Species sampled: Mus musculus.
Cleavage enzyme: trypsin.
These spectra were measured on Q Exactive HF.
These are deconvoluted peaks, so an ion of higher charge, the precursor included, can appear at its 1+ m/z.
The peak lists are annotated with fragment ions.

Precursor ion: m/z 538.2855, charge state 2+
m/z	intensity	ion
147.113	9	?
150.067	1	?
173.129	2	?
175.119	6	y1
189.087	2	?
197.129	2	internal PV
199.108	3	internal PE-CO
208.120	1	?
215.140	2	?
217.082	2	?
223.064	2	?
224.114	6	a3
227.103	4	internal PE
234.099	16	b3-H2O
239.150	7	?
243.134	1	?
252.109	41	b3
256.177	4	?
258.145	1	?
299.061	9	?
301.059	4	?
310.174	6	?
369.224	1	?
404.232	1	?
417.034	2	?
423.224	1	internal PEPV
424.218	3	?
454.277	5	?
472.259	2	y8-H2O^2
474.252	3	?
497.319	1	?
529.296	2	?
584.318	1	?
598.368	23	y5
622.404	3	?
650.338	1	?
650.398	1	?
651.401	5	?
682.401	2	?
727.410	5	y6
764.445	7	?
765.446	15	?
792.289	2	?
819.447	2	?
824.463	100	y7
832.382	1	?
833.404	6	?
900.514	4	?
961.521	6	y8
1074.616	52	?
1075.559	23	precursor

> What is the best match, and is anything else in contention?
GGHPEPVLNR (prob. 0.99)